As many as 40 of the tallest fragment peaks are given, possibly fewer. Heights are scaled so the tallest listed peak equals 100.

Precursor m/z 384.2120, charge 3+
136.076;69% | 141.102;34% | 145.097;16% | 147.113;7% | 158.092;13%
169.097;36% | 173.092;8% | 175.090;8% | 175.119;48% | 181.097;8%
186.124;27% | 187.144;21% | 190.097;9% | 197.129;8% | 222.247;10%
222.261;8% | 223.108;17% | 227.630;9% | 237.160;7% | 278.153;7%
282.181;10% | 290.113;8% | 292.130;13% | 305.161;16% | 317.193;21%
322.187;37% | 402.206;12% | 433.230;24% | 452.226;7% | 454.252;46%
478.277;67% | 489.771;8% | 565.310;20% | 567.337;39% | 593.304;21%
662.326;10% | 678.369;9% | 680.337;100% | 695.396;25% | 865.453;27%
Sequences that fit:
* ATLK(+57.02)SDGVFR	90%
PTMs: carbamidomethylation on K4
Precursor mass error: -0.0 ppm
Bond coverage: 7 of 9
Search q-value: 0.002
Annotated peaks:
| m/z | ion |
|---|---|
| 145.097 | a2 |
| 158.092 | y1-NH3 |
| 173.092 | b2 |
| 175.119 | y1 |
| 305.161 | y2-NH3 |
| 322.187 | y2 |
| 433.230 | y7^2 |
| 478.277 | y4 |
| 489.771 | y8^2 |
| 593.304 | y5 |
| 662.326 | y6-H2O |
| 680.337 | y6 |
| 865.453 | y7 |

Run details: Species of origin: Cajanus cajan. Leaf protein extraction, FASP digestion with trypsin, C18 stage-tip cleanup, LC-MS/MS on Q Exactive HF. Sample details: material: leaf. The proteins were cleaved with trypsin. The instrument used was Q Exactive HF.